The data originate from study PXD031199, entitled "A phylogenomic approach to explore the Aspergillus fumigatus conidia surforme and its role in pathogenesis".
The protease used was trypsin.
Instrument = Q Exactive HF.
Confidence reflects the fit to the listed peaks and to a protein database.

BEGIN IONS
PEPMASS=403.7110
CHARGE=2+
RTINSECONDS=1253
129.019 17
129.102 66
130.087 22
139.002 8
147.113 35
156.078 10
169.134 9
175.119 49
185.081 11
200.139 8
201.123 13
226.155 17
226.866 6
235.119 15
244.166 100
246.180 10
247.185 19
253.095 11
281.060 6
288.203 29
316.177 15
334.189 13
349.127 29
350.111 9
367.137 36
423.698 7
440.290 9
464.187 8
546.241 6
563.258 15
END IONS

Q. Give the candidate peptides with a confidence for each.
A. {"NDHPVPK": "90%"}

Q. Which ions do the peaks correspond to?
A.
244.17: y2
129.10: y1-H2O
367.14: b3
147.11: y1
349.13: b3-H2O
130.09: y1-NH3
226.16: y2-H2O
563.26: b5
235.12: int(HP)
334.19: int(HPV)
253.10: int(DH)
440.29: y4
350.11: b3-NH3
464.19: b4

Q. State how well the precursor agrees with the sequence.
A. Error in ppm: -1.0 (calculated m/z 403.7114).

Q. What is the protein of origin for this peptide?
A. Glucan endo-1,3-beta-D-glucosidase 1 (An01g03090, A0AAJ8BSN6, Aspergillus niger), residues 258 to 264 (other genes whose proteins hold it: 10).